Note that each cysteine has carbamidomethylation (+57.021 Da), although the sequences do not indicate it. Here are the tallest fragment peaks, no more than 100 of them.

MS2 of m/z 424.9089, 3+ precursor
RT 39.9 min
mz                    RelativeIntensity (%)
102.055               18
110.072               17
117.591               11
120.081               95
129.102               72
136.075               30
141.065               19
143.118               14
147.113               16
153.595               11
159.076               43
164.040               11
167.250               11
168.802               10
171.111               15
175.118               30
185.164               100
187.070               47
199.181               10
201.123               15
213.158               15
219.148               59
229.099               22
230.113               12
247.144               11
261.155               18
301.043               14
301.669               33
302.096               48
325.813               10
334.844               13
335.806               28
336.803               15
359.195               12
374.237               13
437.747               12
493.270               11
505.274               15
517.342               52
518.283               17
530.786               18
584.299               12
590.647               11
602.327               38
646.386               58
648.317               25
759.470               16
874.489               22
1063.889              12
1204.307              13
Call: VIGEDLETLRK
Conf.: 0.99
Other contenders: none found
Modifications: none
Molecular formula: C55H97N15O19
Monoisotopic mass: 1271.7085 Da
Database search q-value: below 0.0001
Protein: Cation efflux system protein CzcA (czcA, A0A0K2GDU9)
Organism: Nitrospira moscoviensis
Residues whose order the peaks leave open: V1-I2, G3-E4, T8-R10
Fragment matches: y1 (147.113); y4 (517.342); y5 (646.386); y6 (759.470); y7 (874.489); y7++ (437.747); y9++ (530.786); b2 (213.158); y1-H2O (129.102); y8-H2O++ (493.270); a2 (185.164); int. GED (302.096); E immonium (102.055)

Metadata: The sample originates from Nitrospira moscoviensis. Recorded for this sample: run type: fraction series; strain: M-1; genome: NZ_CP011801.1; material: cells; medium: NOB mineral salts medium with nitrite; setting: membrane bioreactor, steady state; extract: soluble protein fraction, high pH reversed-phase fractionated; fraction: high pH fraction 8. Protein cleavage by trypsin. The instrument was Q Exactive.